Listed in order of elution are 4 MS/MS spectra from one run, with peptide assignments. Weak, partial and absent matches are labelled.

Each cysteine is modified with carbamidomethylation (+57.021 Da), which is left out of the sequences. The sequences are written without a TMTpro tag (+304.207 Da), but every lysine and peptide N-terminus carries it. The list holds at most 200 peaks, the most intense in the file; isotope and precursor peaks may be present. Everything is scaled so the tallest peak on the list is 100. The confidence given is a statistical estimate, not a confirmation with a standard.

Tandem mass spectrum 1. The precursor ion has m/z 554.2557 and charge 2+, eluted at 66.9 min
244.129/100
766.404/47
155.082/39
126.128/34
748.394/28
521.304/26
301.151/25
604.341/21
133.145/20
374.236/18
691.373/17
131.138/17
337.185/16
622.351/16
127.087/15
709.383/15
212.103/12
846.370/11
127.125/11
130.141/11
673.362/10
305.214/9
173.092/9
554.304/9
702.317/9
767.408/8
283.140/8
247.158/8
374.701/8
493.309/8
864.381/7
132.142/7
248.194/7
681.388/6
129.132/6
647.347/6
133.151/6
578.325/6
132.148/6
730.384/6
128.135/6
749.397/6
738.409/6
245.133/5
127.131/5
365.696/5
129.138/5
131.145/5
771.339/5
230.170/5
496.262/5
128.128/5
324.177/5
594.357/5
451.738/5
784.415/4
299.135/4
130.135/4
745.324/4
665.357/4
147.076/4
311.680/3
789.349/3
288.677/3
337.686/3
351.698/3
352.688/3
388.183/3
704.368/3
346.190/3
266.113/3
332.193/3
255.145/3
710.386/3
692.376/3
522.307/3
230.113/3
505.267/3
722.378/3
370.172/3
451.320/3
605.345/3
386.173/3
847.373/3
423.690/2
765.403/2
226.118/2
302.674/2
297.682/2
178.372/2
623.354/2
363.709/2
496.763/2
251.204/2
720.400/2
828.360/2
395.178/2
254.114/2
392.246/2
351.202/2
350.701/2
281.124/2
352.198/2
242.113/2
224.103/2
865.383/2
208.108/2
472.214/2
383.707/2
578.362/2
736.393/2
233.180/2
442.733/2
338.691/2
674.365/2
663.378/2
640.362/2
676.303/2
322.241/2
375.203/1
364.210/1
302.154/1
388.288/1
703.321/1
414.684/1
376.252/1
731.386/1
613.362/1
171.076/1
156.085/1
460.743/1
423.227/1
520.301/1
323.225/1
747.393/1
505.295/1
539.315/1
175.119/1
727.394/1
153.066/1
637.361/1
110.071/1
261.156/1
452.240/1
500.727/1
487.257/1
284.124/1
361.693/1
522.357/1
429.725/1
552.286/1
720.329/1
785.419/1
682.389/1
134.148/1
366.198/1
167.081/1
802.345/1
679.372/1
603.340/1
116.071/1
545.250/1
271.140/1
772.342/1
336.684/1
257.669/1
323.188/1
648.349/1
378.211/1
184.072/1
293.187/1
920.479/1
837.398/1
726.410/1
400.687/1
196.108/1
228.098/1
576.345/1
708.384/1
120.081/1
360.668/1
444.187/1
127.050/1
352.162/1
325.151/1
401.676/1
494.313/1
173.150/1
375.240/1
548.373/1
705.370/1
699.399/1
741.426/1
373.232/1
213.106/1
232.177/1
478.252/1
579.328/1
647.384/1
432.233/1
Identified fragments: 147.076 -> y2; 244.129 -> y3; 301.151 -> y4; 388.183 -> y5; 472.214 -> b1; 720.329 -> b3; 864.381 -> b5; 226.118 -> y3-18; 283.140 -> y4-18; 370.172 -> y5-18; 521.304 -> b2-98; 622.351 -> b3-98; 702.317 -> b3-18; 709.383 -> b4-98; 789.349 -> b4-18; 766.404 -> b5-98; 846.370 -> b5-18; 920.479 -> b7-98; 505.267 -> precursor-98(2+); 545.250 -> precursor-18(2+); 127.087 -> GP-28 internal; 155.082 -> GP internal; 212.103 -> GPG internal; 224.103 -> SGP-18 internal; 242.113 -> SGP internal; 299.135 -> SGPG internal; 120.081 -> Imm-F; 305.214 -> intact tag; 126.128 -> tag reporter; 127.125 -> tag reporter; 127.131 -> tag reporter; 128.128 -> tag reporter; 128.135 -> tag reporter; 129.132 -> tag reporter; 129.138 -> tag reporter; 130.135 -> tag reporter; 130.141 -> tag reporter; 131.138 -> tag reporter; 131.145 -> tag reporter; 132.142 -> tag reporter; 132.148 -> tag reporter; 133.145 -> tag reporter; 133.151 -> tag reporter; 134.148 -> tag reporter; 156.085 -> GP internal isotope; 213.106 -> GPG internal isotope; 245.133 -> y3 isotope; 302.154 -> y4 isotope; 522.307 -> b2-98 isotope; 623.354 -> b3-98 isotope; 703.321 -> b3-18 isotope; 710.386 -> b4-98 isotope; 767.408 -> b5-98 isotope; 847.373 -> b5-18 isotope; 865.383 -> b5 isotope
Putative peptide: S(ph)FTSGPGA (90%)
Formula: C39[13C]7H72N9[15N]2O18P | Precursor mass error: -0.1 ppm | Explained intensity: 57% | From protein: Keratin, type II cytoskeletal 8 (Krt8, P11679)

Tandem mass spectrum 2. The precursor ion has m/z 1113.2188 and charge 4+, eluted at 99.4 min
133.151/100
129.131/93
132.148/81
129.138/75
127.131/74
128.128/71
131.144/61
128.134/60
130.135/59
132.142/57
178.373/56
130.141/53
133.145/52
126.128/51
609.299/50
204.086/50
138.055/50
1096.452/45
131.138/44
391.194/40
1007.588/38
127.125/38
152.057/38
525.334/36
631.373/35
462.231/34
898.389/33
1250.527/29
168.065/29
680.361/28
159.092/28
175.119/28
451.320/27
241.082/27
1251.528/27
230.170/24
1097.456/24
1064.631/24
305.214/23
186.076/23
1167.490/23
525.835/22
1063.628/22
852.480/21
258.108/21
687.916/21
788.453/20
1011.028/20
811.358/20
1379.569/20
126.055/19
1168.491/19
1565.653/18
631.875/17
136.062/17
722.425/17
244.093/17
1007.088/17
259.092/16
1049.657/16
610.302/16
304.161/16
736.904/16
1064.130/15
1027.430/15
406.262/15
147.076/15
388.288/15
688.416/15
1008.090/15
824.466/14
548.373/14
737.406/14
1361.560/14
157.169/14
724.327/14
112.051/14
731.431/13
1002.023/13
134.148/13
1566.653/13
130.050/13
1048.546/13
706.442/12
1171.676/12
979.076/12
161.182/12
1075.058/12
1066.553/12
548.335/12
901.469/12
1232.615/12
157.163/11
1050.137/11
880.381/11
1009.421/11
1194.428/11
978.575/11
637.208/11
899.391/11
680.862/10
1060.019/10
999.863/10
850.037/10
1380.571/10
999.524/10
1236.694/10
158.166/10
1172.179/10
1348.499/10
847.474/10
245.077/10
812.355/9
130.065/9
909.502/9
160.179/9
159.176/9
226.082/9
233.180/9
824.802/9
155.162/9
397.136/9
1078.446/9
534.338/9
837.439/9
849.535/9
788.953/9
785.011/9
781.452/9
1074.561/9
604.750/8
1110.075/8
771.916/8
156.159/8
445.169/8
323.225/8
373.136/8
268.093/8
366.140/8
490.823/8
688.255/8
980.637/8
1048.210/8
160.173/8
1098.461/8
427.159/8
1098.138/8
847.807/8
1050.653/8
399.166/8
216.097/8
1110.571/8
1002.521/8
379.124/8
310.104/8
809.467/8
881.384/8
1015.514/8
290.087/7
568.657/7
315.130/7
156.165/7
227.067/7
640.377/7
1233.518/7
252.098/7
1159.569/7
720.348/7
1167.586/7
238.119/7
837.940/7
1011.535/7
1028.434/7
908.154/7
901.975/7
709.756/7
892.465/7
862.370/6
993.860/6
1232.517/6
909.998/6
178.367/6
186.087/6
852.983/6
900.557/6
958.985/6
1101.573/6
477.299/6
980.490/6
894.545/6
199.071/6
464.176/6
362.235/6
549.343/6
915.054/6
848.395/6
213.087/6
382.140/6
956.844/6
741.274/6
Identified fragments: 175.119 -> y1; 304.161 -> y2; 391.194 -> y3; 462.231 -> y4; 609.299 -> y5; 724.327 -> y6; 811.358 -> y7; 898.389 -> y8; 1027.430 -> y9; 1194.428 -> y10; 406.262 -> b1; 477.299 -> b2; 548.335 -> b3; 980.637 -> b4; 490.823 -> b4(2+); 680.361 -> b7(2+); 736.904 -> b8(2+); 837.439 -> b10(2+); 901.469 -> b11(2+); 880.381 -> y8-18; 1009.421 -> y9-18; 1096.452 -> y10-98; 1167.490 -> y11-98; 1348.499 -> y12-98; 1049.657 -> b5-98; 525.334 -> b5-98(2+); 631.373 -> b7-98(2+); 687.916 -> b8-98(2+); 731.431 -> b9-98(2+); 788.453 -> b10-98(2+); 852.480 -> b11-98(2+); 892.465 -> b11-18(2+); 909.502 -> b12-98(2+); 1074.561 -> b15-98(2+); 1110.075 -> b16-98(2+); 186.087 -> AN internal; 213.087 -> PD internal; 216.097 -> DQ-28 internal; 241.082 -> EE-18 internal; 244.093 -> DQ internal; 259.092 -> EE internal; 315.130 -> DQA internal; 373.136 -> NEE internal; 427.159 -> EEW-18 internal; 445.169 -> EEW internal; 159.092 -> Imm-W; 305.214 -> intact tag; 126.128 -> tag reporter; 127.125 -> tag reporter; 127.131 -> tag reporter; 128.128 -> tag reporter; 128.134 -> tag reporter; 129.131 -> tag reporter; 129.138 -> tag reporter; 130.135 -> tag reporter; 130.141 -> tag reporter; 131.138 -> tag reporter; 131.144 -> tag reporter; 132.142 -> tag reporter; 132.148 -> tag reporter; 133.145 -> tag reporter; 133.151 -> tag reporter; 134.148 -> tag reporter; 525.835 -> b5-98(2+) isotope; 549.343 -> b3 isotope; 610.302 -> y5 isotope; 631.875 -> b7-98(2+) isotope; 680.862 -> b7(2+) isotope; 688.416 -> b8-98(2+) isotope; 737.406 -> b8(2+) isotope; 788.953 -> b10-98(2+) isotope; 812.355 -> y7 isotope; 837.940 -> b10(2+) isotope; 852.983 -> b11-98(2+) isotope; 881.384 -> y8-18 isotope; 899.391 -> y8 isotope; 901.975 -> b11(2+) isotope; 909.998 -> b12-98(2+) isotope; 1028.434 -> y9 isotope; 1050.653 -> b5-98 isotope; 1075.058 -> b15-98(2+) isotope; 1097.456 -> y10-98 isotope; 1098.461 -> y10-98 2nd isotope; 1110.571 -> b16-98(2+) isotope; 1168.491 -> y11-98 isotope
Putative peptide: TAAKS(ph)PDLSNQNSDQANEEWET(ph)AS(ph)ESSDFASER (90%) / TAAKS(ph)PDLSNQNSDQANEEWET(ph)ASES(ph)SDFASER (5%)
Same sequence; the site is what is uncertain.
Formula: C162[13C]14H274N45[15N]4O79P3 | Precursor mass error: -0.7 ppm | Explained intensity: 59% | From protein: Protein PRRC2A (Prrc2a, Q7TSC1)

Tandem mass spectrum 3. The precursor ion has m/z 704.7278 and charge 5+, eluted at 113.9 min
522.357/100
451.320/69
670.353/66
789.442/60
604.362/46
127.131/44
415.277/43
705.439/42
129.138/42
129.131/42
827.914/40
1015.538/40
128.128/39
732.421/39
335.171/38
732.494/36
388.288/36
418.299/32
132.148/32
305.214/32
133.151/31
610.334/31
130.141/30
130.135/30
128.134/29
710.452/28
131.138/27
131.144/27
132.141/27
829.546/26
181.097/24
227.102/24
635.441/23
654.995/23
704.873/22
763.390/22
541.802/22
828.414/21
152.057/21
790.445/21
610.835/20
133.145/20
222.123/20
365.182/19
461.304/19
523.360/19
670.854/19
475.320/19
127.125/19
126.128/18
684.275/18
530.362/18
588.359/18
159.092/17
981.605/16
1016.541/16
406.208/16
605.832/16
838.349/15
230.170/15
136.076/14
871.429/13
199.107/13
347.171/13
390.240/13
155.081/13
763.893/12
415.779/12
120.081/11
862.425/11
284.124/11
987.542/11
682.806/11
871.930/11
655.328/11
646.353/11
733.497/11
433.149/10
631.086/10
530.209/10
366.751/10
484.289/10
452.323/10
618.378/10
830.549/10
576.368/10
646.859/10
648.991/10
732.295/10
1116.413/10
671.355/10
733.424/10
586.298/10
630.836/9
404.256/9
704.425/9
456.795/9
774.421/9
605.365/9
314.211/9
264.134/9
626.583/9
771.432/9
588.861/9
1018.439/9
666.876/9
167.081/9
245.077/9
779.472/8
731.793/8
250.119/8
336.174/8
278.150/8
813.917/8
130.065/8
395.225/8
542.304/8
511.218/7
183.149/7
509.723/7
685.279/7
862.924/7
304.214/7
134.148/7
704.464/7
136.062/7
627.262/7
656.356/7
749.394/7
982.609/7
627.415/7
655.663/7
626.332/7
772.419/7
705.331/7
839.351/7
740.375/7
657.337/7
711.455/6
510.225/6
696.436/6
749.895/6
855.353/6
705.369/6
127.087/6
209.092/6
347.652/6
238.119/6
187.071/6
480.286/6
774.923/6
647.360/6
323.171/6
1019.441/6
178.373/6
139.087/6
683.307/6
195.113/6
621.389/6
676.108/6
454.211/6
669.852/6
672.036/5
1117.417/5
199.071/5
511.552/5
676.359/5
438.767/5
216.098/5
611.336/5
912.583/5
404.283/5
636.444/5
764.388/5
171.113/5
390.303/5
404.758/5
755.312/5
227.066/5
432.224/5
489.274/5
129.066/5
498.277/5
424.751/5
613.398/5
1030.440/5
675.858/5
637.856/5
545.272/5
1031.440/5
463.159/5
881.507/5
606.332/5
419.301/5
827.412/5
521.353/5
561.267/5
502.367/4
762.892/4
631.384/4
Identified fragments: 451.320 -> y1; 522.357 -> y2; 635.441 -> y3; 732.494 -> y4; 366.751 -> y4(2+); 829.546 -> y5; 415.277 -> y5(2+); 646.353 -> y9(2+); 418.299 -> b1; 475.320 -> b2; 604.362 -> b3; 732.421 -> b4; 789.442 -> b5; 1015.538 -> b7; 912.583 -> y6-98; 456.795 -> y6-98(2+); 771.432 -> b5-18; 772.419 -> b5-17; 390.303 -> a1; 576.368 -> a3; 704.425 -> a4; 987.542 -> a7; 284.124 -> GPE internal; 323.171 -> PPQ internal; 433.149 -> PGPT(ph) internal; 463.159 -> T(ph)PPS internal; 305.214 -> intact tag; 126.128 -> tag reporter; 127.125 -> tag reporter; 127.131 -> tag reporter; 128.128 -> tag reporter; 128.134 -> tag reporter; 129.131 -> tag reporter; 129.138 -> tag reporter; 130.135 -> tag reporter; 130.141 -> tag reporter; 131.138 -> tag reporter; 131.144 -> tag reporter; 132.141 -> tag reporter; 132.148 -> tag reporter; 133.145 -> tag reporter; 133.151 -> tag reporter; 134.148 -> tag reporter; 415.779 -> y5(2+) isotope; 419.301 -> b1 isotope; 452.323 -> y1 isotope; 523.360 -> y2 isotope; 605.365 -> b3 isotope; 636.444 -> y3 isotope; 646.859 -> y9(2+) isotope; 647.360 -> y9(2+) 2nd isotope; 733.424 -> b4 isotope; 733.497 -> y4 isotope; 790.445 -> b5 isotope; 830.549 -> y5 isotope; 1016.541 -> b7 isotope
Putative peptide: LGEQGPEPGPT(ph)PPQT(ph)PT(ph)PPST(ph)PPLAK (65%) / LGEQGPEPGPTPPQT(ph)PT(ph)PPS(ph)T(ph)PPLAK (15%) / LGEQGPEPGPT(ph)PPQT(ph)PT(ph)PPS(ph)TPPLAK (5%) / LGEQGPEPGPT(ph)PPQTPT(ph)PPS(ph)T(ph)PPLAK (5%)
Same sequence; the site is what is uncertain.
From protein: Rho GTPase-activating protein 17 (Arhgap17, Q3UIA2)

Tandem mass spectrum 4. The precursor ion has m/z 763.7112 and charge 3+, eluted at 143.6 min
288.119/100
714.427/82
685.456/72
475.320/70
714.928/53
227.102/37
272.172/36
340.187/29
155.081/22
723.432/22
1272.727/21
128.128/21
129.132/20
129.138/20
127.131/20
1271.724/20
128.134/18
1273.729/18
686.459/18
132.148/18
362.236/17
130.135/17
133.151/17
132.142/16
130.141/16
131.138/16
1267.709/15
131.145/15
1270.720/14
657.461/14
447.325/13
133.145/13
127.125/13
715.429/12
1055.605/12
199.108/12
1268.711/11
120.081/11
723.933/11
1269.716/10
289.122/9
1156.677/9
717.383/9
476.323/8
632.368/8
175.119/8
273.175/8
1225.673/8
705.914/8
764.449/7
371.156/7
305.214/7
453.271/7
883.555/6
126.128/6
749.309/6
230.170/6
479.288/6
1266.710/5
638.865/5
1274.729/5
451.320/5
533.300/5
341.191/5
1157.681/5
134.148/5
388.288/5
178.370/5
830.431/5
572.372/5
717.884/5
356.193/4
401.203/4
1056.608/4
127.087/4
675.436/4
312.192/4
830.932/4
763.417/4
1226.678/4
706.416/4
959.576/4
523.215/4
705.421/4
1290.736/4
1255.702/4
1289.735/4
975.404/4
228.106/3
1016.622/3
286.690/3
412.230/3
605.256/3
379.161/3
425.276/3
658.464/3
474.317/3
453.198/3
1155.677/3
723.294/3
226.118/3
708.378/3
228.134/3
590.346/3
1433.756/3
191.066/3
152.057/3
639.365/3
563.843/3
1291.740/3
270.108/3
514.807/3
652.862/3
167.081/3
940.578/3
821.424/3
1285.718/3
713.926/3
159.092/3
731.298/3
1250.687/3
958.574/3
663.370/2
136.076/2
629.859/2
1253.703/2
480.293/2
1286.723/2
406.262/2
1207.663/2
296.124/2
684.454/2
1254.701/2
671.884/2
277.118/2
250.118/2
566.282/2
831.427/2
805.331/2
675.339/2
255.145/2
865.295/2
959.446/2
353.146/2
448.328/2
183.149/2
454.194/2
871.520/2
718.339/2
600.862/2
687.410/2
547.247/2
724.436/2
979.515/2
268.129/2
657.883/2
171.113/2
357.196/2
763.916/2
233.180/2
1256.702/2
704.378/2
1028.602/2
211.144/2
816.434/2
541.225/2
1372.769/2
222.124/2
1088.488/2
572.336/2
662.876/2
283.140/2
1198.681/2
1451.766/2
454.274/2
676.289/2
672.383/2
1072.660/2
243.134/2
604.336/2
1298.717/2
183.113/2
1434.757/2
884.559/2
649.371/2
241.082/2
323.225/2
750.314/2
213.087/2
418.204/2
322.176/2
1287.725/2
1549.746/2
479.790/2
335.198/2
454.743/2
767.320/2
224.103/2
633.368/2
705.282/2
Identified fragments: 191.066 -> y2; 288.119 -> y3; 401.203 -> y4; 362.236 -> b1; 475.320 -> b2; 572.372 -> b3; 685.456 -> b4; 883.555 -> b6; 940.578 -> b7; 1055.605 -> b8; 1549.746 -> b12; 270.108 -> y3-18; 1225.673 -> b10-98; 1451.766 -> b12-98; 447.325 -> a2; 657.461 -> a4; 312.192 -> LPT internal; 322.176 -> PEL-18 internal; 340.187 -> PEL internal; 371.156 -> PTGD internal; 453.198 -> PEPE internal; 453.271 -> PELL internal; 566.282 -> PEPEL internal; 305.214 -> intact tag; 126.128 -> tag reporter; 127.125 -> tag reporter; 127.131 -> tag reporter; 128.128 -> tag reporter; 128.134 -> tag reporter; 129.132 -> tag reporter; 129.138 -> tag reporter; 130.135 -> tag reporter; 130.141 -> tag reporter; 131.138 -> tag reporter; 131.145 -> tag reporter; 132.142 -> tag reporter; 132.148 -> tag reporter; 133.145 -> tag reporter; 133.151 -> tag reporter; 134.148 -> tag reporter; 289.122 -> y3 isotope; 341.191 -> PEL internal isotope; 448.328 -> a2 isotope; 454.274 -> PELL internal isotope; 476.323 -> b2 isotope; 658.464 -> a4 isotope; 686.459 -> b4 isotope; 884.559 -> b6 isotope; 1056.608 -> b8 isotope; 1226.678 -> b10-98 isotope
Putative peptide: GIPLPTGDTS(ph)PEPELLPGD (85%) / GIPLPTGDT(ph)SPEPELLPGD (10%)
Same sequence; the site is what is uncertain.
Formula: C92[13C]7H159N20[15N]2O37P | Precursor mass error: -1.4 ppm | Explained intensity: 46% | From protein: Eukaryotic translation initiation factor 3 subunit G (Eif3g, Q9Z1D1)

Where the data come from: Sampled organism(s): Mus musculus. Experimental condition: material: pancreas tissue; extract: phosphopeptide enrichment (Fe-NTA). enzyme=trypsin. Precursors were fragmented using HCD; instrument: Orbitrap Fusion Lumos.